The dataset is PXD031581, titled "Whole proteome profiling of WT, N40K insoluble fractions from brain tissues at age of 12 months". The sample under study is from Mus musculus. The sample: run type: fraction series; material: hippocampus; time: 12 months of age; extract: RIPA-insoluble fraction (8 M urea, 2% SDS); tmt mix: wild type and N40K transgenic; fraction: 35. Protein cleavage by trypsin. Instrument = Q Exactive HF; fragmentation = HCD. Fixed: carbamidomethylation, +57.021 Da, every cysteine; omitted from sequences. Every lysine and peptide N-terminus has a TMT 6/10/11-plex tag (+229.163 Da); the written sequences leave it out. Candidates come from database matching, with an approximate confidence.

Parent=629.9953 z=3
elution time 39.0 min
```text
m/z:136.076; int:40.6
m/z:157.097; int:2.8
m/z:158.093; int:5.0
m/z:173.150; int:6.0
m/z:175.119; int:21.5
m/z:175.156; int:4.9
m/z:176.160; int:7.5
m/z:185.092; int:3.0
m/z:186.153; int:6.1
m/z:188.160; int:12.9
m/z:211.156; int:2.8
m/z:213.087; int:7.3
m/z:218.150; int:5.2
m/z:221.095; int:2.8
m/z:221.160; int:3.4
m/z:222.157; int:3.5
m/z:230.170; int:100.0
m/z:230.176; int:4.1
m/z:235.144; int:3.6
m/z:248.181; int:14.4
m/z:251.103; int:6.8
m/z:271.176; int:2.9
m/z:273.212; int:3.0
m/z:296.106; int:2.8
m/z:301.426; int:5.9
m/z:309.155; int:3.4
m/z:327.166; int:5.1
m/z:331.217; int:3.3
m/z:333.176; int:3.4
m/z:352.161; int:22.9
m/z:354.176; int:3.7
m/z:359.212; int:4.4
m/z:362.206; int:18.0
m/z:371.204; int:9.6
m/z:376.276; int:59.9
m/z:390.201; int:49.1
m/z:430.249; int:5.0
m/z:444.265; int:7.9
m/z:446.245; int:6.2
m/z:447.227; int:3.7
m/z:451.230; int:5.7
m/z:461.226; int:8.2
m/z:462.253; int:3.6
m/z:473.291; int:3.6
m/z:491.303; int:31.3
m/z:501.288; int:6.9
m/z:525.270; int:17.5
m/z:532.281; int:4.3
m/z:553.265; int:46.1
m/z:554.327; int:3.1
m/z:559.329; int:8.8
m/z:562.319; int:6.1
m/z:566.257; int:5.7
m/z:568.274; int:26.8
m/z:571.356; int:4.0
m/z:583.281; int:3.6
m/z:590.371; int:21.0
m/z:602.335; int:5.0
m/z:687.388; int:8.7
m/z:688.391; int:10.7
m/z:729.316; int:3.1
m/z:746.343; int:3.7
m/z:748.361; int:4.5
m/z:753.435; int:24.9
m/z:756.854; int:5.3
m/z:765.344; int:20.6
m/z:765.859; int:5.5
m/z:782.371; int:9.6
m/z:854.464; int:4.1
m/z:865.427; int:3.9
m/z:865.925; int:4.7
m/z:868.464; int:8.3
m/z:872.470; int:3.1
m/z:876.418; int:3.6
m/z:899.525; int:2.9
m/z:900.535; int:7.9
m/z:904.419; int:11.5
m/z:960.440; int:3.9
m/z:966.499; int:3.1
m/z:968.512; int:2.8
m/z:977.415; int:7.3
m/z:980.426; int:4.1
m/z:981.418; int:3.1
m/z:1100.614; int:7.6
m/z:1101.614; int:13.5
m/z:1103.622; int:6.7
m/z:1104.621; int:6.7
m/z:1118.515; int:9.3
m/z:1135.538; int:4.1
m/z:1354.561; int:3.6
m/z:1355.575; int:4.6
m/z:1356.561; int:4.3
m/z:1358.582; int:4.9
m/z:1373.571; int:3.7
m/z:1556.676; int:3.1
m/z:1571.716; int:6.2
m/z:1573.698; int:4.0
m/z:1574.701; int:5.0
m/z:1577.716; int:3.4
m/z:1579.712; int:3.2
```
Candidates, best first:
- CYPDRVDYVDK, probability 99%
Mods: only the fixed ones | Theoretical neutral mass: 1886.9602 Da | Precursor mass error: +2.0 ppm | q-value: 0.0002 | Protein match: Vacuolar protein sorting-associated protein 35 (Vps35, Q9EQH3) | Protein's organism: Mus musculus | Precursor neutral mass: 1886.964 Da | Residues the ladder does not order: P3-D4
Peak annotations:
m/z 376.28: y(1)
m/z 491.30: y(2)
m/z 590.37: y(3)
m/z 753.44: y(4)
m/z 868.46: y(5)
m/z 562.32: y(7)^2+
m/z 390.20: b(1)
m/z 553.27: b(2)
m/z 765.34: b(4)
m/z 461.23: b(5)^2+
m/z 1135.54: b(7)
m/z 568.27: b(7)^2+
m/z 756.85: b(10)^2+
m/z 473.29: y(2)-H2O
m/z 904.42: b(5)-NH3
m/z 1118.52: b(7)-NH3
m/z 362.21: a(1)
m/z 525.27: a(2)
m/z 185.09: internal PD-CO
m/z 213.09: internal PD
m/z 371.20: internal DRV
m/z 583.28: internal PDRVD
m/z 746.34: internal PDRVDY
m/z 136.08: Y immonium
m/z 230.17: tag ion